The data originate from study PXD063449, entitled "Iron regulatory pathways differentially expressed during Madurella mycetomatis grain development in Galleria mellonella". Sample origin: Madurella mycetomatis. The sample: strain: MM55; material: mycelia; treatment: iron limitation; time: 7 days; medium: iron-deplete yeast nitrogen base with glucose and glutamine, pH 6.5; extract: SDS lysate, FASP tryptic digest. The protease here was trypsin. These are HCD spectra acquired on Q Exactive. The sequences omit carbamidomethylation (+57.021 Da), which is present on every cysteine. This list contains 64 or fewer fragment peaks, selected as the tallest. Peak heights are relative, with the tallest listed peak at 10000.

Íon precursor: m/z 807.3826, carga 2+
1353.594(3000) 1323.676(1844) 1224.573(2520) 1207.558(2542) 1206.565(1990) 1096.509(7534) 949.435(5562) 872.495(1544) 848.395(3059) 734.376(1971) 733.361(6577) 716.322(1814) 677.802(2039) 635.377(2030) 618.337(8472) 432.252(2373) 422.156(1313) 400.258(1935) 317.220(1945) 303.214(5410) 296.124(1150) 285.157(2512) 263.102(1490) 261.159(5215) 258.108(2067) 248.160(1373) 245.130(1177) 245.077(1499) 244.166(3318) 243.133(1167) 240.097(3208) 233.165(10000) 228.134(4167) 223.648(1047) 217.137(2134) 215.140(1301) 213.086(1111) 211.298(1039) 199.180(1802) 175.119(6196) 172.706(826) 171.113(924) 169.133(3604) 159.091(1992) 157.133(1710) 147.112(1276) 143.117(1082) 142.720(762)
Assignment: FLEQFTDDWEKR
Certainty: firm, 99%
PTMs: none; Molecular formula: C74H104N18O23; Theoretical neutral mass: 1612.7522 Da; Matched intensity: 63%; Precursor neutral mass: 1612.751 Da; Specificity: one end was not made by the enzyme; Order not fixed by the main ion series: F1-L2
Fragment matches:
mz,ion
159.091,immonium W
175.119,y1
215.140,internal-LE-CO
233.165,a2
240.097,internal-EQ-H2O
243.133,internal-LE
258.108,internal-EQ
261.159,b2
303.214,y2
432.252,y3
618.337,y4
716.322,y5-NH3
733.361,y5
848.395,y6
949.435,y7
1096.509,y8
1206.565,y9-H2O
1207.558,y9-NH3
1224.573,y9
1353.594,y10